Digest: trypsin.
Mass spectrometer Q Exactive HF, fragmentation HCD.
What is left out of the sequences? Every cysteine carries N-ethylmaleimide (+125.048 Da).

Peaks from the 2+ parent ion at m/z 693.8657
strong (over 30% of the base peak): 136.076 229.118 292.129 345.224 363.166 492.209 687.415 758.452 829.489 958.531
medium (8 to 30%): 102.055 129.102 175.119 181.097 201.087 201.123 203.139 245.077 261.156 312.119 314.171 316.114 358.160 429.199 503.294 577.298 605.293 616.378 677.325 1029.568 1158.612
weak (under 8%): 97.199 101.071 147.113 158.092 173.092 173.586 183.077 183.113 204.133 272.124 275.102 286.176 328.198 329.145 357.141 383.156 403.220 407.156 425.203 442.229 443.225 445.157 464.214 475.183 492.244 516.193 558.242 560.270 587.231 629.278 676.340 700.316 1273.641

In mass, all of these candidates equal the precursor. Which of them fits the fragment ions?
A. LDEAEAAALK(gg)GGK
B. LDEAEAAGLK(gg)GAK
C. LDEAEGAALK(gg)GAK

The answer is A, LDEAEAAALK(gg)GGK. Count of matched b and y ions: 18 for A, 14 for B and 10 for C.

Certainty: 99%
Assigned peaks: 102.06 [imm E] | 129.10 [y_1-H2O] | 147.11 [y_1] | 201.12 [a_2] | 204.13 [y_2] | 229.12 [b_2] | 261.16 [y_3] | 272.12 [internal AEA] | 316.11 [internal DEA] | 358.16 [b_3] | 429.20 [b_4] | 445.16 [internal DEAE] | 503.29 [y_4] | 558.24 [b_5] | 616.38 [y_5] | 629.28 [b_6] | 687.42 [y_6] | 700.32 [b_7] | 758.45 [y_7] | 829.49 [y_8] | 958.53 [y_9] | 1029.57 [y_10] | 1158.61 [y_11] | 1273.64 [y_12]